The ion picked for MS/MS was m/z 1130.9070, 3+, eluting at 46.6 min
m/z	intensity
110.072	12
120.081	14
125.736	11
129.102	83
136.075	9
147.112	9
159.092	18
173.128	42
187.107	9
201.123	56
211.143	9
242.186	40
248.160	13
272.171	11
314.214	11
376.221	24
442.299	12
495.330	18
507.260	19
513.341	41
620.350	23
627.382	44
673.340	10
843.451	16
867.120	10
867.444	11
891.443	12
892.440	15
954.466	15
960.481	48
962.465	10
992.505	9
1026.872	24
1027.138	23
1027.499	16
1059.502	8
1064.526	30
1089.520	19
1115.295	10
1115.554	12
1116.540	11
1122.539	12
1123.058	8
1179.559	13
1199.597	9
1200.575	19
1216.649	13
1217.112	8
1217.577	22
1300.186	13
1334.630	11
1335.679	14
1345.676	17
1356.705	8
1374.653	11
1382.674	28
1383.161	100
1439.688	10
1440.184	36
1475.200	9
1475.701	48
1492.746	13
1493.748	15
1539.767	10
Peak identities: y1 +K at 147.112, y2 +T at 248.160, y4 +GA at 376.221, y5 +M at 507.260, y6 +L at 620.350, y9 +PQD at 960.481, y10 +E at 1089.520, y11 +Q at 1217.577, y12 +K at 1345.676, y12(2+) at 673.340, y13 +F at 1492.746, y23(2+) at 1382.674, y24(2+) +N at 1439.688, y25(2+) +A at 1475.200, b2 +TV at 201.123, b4 +LK at 442.299, b5 +A at 513.341, b6 +N at 627.382, b12 at 1335.679, y1-18 at 129.102, y13-17 at 1475.701, b5-18 at 495.330, a2 at 173.128, LK internal at 242.186, imm F at 120.081, imm Y at 136.075, imm W at 159.092, y13 M+1 at 1493.748
Top hit: TVLKANPFYTEAWYTLFKQEPQDLMGATK
Reliability: 99%
Other possibilities: nothing close
PTMs: none
Chemical formula: C158H236N36O45S
Calculated monoisotopic mass: 3389.7006 Da
Precursor mass error: -0.4 ppm
Matched intensity: 56%
Cleavages seen: 15 of 28
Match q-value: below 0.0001
Protein's organism: Akkermansia muciniphila
Order taken from the database: T1-V2, L3-K4, P7-A12, W13-L16, P21-D23, G26-A27

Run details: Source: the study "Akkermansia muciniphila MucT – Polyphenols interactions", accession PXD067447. Species sampled: Akkermansia muciniphila ATCC BAA-835. Recorded for this sample: strain: MucT (ATCC BAA-835); material: cells; medium: basal medium; treatment: vehicle control; time: 21 h. The enzyme used for digestion was trypsin. The instrument was Orbitrap Exploris 480, and the fragmentation method was HCD.